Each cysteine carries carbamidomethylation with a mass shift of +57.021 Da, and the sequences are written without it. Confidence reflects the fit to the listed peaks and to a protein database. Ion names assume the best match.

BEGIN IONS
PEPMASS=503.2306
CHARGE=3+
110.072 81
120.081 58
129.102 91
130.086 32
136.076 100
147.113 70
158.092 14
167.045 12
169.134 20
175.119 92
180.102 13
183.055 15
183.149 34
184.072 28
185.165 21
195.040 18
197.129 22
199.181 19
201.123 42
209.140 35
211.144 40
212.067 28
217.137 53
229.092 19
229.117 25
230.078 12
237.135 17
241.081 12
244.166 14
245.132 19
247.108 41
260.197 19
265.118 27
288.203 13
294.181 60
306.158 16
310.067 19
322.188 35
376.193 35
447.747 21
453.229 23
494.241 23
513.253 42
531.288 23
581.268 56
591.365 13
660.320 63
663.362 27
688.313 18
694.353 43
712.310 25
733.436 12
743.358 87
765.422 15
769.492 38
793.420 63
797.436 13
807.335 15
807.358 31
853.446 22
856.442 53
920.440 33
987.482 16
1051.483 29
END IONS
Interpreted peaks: imm H at 110.072; imm F at 120.081; y1-NH3 at 158.092; y1 at 175.119; b2-NH3 at 212.067; b2 at 229.092; y3 at 376.193; y4 at 513.253; y5 at 660.320; y11-H2O^2+ at 688.313; y6-CH4SO at 743.358; y6 at 807.358; y7-CH4SO at 856.442; y7 at 920.440; y8-CH4SO at 987.482; y8 at 1051.483
Best candidate: NNDIMIM(+15.99)FHSNR, 99%
Modified residues: oxidation on M7; Precursor mass error: -0.5 ppm; Bond coverage: 8 of 11; Precursor neutral mass: 1506.670 Da; Stretches of unproven order: D3-I4, S10-N11

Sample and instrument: Organisms in this study: Spodoptera frugiperda and Trichoplusia ni. The proteins had been digested by trypsin. Fragment peaks have been charge-reduced to 1+ wherever their charge could be determined.